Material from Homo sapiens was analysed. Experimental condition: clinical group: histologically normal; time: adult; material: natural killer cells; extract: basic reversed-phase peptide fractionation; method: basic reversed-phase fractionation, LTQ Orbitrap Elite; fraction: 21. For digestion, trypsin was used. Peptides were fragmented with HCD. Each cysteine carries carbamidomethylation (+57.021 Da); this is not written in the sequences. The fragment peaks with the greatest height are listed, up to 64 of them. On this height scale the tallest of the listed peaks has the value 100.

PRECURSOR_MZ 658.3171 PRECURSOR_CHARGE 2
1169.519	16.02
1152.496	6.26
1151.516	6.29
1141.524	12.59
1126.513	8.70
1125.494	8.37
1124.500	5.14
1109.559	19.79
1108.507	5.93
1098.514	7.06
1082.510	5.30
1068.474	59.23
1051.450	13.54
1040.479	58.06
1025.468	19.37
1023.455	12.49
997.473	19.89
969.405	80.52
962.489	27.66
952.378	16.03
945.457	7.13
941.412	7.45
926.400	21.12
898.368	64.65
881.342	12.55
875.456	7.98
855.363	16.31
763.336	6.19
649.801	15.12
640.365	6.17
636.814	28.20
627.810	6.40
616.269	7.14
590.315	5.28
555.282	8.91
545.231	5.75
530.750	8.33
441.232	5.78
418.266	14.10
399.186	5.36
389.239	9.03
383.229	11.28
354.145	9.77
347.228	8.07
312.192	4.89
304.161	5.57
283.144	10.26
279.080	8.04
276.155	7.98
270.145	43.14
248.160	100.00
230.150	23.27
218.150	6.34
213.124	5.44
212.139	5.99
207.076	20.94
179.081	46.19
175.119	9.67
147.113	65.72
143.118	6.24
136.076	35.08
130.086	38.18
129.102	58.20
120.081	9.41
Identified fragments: 147.113 -> y1 +K | 248.160 -> y2 +T | 347.228 -> y3 +V | 418.266 -> y4 +A | 590.315 -> y6 +GD | 875.456 -> y8 +ER | 962.489 -> y9 +S | 1109.559 -> y10 +F | 555.282 -> y10++ | 207.076 -> b1 +[Carbamyl]-Y | 354.145 -> b2 +F | 898.368 -> b7 | 969.405 -> b8 +A | 1068.474 -> b9 +V | 1169.519 -> b10 +T | 129.102 -> y1-H2O | 130.086 -> y1-NH3 | 230.150 -> y2-H2O | 945.457 -> y9-NH3 | 881.342 -> b7-NH3 | 952.378 -> b8-NH3 | 1051.450 -> b9-NH3 | 1151.516 -> b10-H2O | 1152.496 -> b10-NH3 | 179.081 -> a1 | 941.412 -> a8 | 1040.479 -> a9 | 1141.524 -> a10 | 649.801 -> precursor-NH3++ | 120.081 -> Imm-F | 136.076 -> Imm-Y
Rank 1: [Carbamyl]-YFSERGDAVTK (99%)
Theoretical neutral mass: 1314.6204 Da; Precursor error: -0.6 ppm; Bond coverage: 8 of 10; Source protein: Proteasome activator complex subunit 1 (PSME1, Q06323); Residues: 177-187; Species: Homo sapiens; Measured neutral mass: 1314.620 Da